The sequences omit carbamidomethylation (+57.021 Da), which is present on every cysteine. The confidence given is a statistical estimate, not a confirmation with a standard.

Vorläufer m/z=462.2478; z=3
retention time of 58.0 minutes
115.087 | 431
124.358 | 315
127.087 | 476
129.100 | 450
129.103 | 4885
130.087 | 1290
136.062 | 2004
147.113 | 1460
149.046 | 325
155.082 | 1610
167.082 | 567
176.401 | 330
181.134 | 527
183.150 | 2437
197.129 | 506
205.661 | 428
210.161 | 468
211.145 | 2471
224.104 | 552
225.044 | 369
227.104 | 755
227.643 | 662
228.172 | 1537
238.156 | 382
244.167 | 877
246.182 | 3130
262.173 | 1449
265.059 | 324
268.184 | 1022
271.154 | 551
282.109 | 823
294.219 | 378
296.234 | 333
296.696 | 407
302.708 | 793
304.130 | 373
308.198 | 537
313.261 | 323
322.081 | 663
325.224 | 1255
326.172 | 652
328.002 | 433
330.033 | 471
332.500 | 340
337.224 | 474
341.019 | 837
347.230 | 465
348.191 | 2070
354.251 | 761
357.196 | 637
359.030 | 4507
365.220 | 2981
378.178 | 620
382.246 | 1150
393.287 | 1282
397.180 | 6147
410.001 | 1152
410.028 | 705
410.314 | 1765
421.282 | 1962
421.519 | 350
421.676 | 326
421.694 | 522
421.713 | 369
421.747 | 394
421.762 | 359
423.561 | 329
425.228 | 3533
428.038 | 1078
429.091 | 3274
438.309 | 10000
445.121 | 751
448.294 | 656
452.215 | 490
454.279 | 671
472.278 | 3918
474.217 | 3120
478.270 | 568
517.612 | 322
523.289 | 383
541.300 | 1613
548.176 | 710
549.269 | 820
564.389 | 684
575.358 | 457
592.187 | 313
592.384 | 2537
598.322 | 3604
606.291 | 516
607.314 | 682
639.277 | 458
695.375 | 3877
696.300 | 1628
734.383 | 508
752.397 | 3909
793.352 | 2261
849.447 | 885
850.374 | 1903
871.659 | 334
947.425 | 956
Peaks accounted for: 127.087 int PG-CO; 129.103 y1-H2O; 130.087 y1-NH3; 147.113 y1; 155.082 int PG; 197.129 int VP; 210.161 b2-H2O; 211.145 b2-NH3; 227.104 int PE; 228.172 b2; 246.182 y2; 265.059 int S(ph)P; 268.184 b5++; 271.154 y5-H3PO4++; 296.696 b6++; 308.198 b3-NH3; 322.081 int PGS(ph); 325.224 b3; 326.172 int PEV; 348.191 y7-H3PO4++; 365.220 b8-NH3++; 397.180 y7++; 410.314 a4; 421.282 b4-NH3; 425.228 y9-H3PO4++; 438.309 b4; 472.278 y4; 474.217 y9++; 541.300 y5-H3PO4; 548.176 int PGS(ph)PE; 564.389 a6; 575.358 b6-NH3; 592.384 b6; 598.322 y6-H3PO4; 639.277 y5; 695.375 y7-H3PO4; 696.300 y6; 752.397 y8-H3PO4; 793.352 y7; 849.447 y9-H3PO4; 850.374 y8; 947.425 y9
Match: KVPLPGPGS(ph)PEVK (prob. 0.99)
Mods: phosphorylation on S9
Precursor mass error: +3.8 ppm
Cleavages seen: 10 of 12
From protein: Caskin-1 (CASKIN1, Q8WXD9)
Precursor neutral mass: 1383.722 Da
Stretches of unproven order: K1-V2, P10-E11

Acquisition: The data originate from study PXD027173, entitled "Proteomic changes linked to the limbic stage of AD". This sample is of Homo sapiens origin. Proteins were proteolysed with trypsin. For these measurements the instrument was Q Exactive HF and fragmentation was done by HCD.